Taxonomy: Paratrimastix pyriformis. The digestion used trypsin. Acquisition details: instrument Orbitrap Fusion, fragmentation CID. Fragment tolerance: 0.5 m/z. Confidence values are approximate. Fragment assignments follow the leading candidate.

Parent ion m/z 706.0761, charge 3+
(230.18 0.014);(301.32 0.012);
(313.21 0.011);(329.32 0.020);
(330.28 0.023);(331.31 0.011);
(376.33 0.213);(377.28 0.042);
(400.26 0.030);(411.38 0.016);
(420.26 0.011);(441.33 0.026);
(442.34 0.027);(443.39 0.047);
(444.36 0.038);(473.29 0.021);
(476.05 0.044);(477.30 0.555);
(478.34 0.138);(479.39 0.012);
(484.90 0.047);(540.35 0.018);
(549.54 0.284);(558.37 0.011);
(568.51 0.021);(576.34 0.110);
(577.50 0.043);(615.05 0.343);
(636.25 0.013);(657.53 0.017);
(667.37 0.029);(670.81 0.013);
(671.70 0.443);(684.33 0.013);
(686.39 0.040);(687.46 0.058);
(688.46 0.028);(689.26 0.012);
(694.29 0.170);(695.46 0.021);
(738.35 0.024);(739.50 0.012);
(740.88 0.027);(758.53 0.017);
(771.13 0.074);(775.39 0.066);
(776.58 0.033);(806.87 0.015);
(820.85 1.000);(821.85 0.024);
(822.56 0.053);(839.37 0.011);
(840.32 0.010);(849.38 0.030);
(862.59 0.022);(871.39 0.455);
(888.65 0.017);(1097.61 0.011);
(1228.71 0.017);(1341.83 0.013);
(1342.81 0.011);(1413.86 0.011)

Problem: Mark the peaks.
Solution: y1 (376.33) | y2 (477.30) | y3 (576.34) | b2 (400.26) | b4 (568.51) | b5 (667.37) | b6 (738.35) | b8 2+ (484.90) | b9 (1097.61) | b9 2+ (549.54) | b10 2+ (615.05) | b11 2+ (671.70) | b13 2+ (771.13) | b14 2+ (820.85) | b15 2+ (871.39) | y4-H2O (686.39) | y4-NH3 (687.46) | y1 M+1 (377.28) | y2 M+1 (478.34) | y3 M+1 (577.50) | y4-NH3 M+1 (688.46) | b6 M+1 (739.50)

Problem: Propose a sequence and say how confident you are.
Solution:
1. (+229.16)-AVPAVATEEMIAQVTK(+229.16), near certain